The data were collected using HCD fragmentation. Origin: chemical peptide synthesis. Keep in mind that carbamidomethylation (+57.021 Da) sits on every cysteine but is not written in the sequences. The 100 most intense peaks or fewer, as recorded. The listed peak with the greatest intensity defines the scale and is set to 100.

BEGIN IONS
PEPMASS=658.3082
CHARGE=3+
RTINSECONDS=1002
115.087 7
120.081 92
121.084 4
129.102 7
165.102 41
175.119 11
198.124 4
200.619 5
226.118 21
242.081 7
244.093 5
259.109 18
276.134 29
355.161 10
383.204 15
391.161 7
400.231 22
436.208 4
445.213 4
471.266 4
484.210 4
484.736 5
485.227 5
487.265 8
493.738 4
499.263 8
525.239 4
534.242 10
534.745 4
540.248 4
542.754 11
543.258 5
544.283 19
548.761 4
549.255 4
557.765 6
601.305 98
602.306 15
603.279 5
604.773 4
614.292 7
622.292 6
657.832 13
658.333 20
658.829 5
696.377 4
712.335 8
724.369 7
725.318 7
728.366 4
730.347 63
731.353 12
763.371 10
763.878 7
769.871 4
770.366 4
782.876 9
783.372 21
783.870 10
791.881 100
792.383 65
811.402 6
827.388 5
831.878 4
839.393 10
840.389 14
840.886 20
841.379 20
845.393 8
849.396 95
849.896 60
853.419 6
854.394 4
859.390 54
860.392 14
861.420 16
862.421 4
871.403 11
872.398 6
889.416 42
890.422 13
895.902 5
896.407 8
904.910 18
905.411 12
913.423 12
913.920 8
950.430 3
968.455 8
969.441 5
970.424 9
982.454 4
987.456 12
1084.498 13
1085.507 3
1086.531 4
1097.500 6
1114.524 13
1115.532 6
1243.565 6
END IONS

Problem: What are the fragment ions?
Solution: y15 2+ at 791.881 | y6 at 601.305 | y16 2+ at 849.396 | imm F at 120.081 | y15 2+ M+1 at 792.383 | y7 at 730.347 | y16 2+ M+1 at 849.896 | y8 at 859.390 | b8 at 889.416 | b2 at 276.134 | y3 at 400.231 | y15-NH3 2+ at 783.372 | internal PQ at 226.118 | y16-NH3 2+ at 840.886 | y5 at 544.283 | y17-NH3 2+ at 904.910 | b2-NH3 at 259.109 | a8 at 861.420 | y6 M+1 at 602.306 | y3-NH3 at 383.204 | y16-H2O 2+ at 840.389 | y8 M+1 at 860.392 | b10 at 1114.524 | y10 at 1084.498 | b8 M+1 at 890.422 | y17 2+ at 913.423 | y17-NH3 2+ M+1 at 905.411 | y9 at 987.456 | y7 M+1 at 731.353 | b8-H2O at 871.403 | y10 2+ at 542.754 | y1 at 175.119 | y14 2+ at 763.371 | internal PQE at 355.161 | y10-NH3 2+ at 534.242 | y15-NH3 2+ M+1 at 783.870 | y15-H2O 2+ at 782.876 | y9-NH3 at 970.424 | y7-H2O at 712.335 | y17 2+ M+1 at 913.920 | b9-H2O at 968.455 | y4 at 487.265 | y14 2+ M+1 at 763.878 | b3 at 391.161 | b10 2+ at 557.765 | b10 M+1 at 1115.532 | b10-NH3 at 1097.500 | b11 at 1243.565 | b8-H2O M+1 at 872.398 | b11 2+ at 622.292 | b9-NH3 2+ at 485.227 | b9-H2O 2+ at 484.736 | y10 2+ M+1 at 543.258 | internal QD at 244.093 | b9-NH3 at 969.441 | y3 2+ at 200.619 | b9 2+ at 493.738 | b10-NH3 2+ at 549.255 | b8-H2O 2+ at 436.208 | y10-NH3 2+ M+1 at 534.745 | internal PQ-CO at 198.124 | a8 M+1 at 862.421 | imm F M+1 at 121.084 | a10 at 1086.531 | b8 2+ at 445.213 | b10-H2O 2+ at 548.761 | y10 M+1 at 1085.507

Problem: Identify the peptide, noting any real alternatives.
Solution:
1) FQDGPRSTPQEEGGSPQR, probability 99%

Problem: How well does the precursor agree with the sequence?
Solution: A theoretical m/z of 658.3084 puts the error at -0.4 ppm.

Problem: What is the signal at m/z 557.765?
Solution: The ion observed at m/z 557.765 is b10 2+. It represents the first 10 residues (FQDGPRSTPQ), charge 2+.

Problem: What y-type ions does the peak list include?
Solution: y1, y3, y4, y5, y6, y7, y8, y9, y10, y14, y15, y16 and y17.